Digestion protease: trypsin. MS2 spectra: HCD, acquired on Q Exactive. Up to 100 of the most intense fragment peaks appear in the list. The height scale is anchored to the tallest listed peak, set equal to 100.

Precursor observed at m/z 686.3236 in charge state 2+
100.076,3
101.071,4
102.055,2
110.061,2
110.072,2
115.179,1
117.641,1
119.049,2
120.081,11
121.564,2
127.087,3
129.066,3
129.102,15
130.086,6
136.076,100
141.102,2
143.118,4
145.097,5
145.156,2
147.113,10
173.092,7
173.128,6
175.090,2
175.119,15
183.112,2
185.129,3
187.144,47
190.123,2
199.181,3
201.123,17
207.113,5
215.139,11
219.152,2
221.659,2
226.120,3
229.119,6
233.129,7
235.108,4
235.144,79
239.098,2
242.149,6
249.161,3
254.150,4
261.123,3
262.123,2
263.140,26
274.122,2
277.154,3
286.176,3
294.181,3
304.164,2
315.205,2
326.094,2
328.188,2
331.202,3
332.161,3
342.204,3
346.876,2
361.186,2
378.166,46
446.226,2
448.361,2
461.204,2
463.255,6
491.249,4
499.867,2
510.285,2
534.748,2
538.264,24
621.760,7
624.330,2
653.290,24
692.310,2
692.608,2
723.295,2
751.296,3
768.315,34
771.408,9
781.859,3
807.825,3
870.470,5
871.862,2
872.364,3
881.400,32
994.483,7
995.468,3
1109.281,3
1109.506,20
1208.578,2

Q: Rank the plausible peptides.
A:
1. YVDILN(+0.98)DYAER - 99%

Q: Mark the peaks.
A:
- immonium E, 102.055
- immonium Y, 136.076
- y1, 175.119
- DI-CO internal, 201.123
- YA-CO internal, 207.113
- DI internal, 229.119
- YA internal, 235.108
- a2, 235.144
- b2, 263.140
- y2, 304.164
- VDI internal, 328.188
- DIL internal, 342.204
- b3, 378.166
- a4, 463.255
- b4, 491.249
- y4, 538.264
- y5, 653.290
- y6-NH3, 751.296
- y6, 768.315
- y7, 881.400
- y8, 994.483
- y9, 1109.506
- y10, 1208.578

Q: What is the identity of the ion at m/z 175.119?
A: The identity of the m/z 175.119 peak is y1: the last residue (R), charge 1+.

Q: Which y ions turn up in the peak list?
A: y1, y2, y4, y5, y6, y7, y8, y9 and y10.

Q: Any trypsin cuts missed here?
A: No, none.

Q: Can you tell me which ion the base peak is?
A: The peak at m/z 136.076 is immonium Y: the immonium ion of tyrosine.